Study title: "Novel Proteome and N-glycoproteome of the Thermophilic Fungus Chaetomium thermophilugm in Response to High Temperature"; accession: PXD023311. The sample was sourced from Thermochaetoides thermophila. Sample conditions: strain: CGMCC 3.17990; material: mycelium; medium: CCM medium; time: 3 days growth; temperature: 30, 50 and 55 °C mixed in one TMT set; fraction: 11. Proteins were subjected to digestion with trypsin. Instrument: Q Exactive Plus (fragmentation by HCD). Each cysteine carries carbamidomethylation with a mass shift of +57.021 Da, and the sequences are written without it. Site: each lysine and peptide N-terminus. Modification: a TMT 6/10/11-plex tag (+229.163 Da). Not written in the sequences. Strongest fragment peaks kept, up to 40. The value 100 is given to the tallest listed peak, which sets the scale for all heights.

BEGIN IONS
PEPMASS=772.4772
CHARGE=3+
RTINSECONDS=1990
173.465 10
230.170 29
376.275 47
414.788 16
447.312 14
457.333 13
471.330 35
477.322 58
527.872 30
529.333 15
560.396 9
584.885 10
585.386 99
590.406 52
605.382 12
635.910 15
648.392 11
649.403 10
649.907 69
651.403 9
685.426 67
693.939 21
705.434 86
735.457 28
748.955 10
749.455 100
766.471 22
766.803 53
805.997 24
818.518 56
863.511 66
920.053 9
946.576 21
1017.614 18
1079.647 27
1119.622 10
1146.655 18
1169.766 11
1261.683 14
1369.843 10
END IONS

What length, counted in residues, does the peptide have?
The peptide has 14 residues.

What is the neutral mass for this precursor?
2314.410 Da, found by subtracting 1.00728 from the m/z and multiplying the difference by 3.

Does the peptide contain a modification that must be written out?
No, there is none to report.

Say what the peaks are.
376.275,y1 +K
477.322,y2 +T
590.406,y3 +L
705.434,y4 +D
818.518,y5 +L
946.576,y6 +Q
1017.614,y7 +A
1146.655,y8 +E
1261.683,y9 +D
414.788,b3++ +LKQ
471.330,b4++ +L
527.872,b5++ +I
1169.766,b6 +D
585.386,b6++
649.907,b7++ +E
1369.843,b8 +A
685.426,b8++
749.455,b9++ +Q
805.997,b10++ +L
863.511,b11++ +D
920.053,b12++ +L
766.471,prec-H2O+++
766.803,prec-NH3+++
230.170,whole tag

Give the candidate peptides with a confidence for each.
LKQLIDEAQLDLTK
Assignment confidence: 0.99
Also possible: none found

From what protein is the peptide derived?
glutamine--fructose-6-phosphate transaminase (isomerizing) (CTHT_0003740, G0RZP9, Chaetomium thermophilum), residues 111 to 124.

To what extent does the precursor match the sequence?
Theoretical m/z 772.4766; mass error +0.7 ppm.

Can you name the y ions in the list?
y1, y2, y3, y4, y5, y6, y7, y8 and y9.

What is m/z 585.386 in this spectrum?
m/z 585.386 represents b6++, namely the first 6 residues (LKQLID), charge 2+.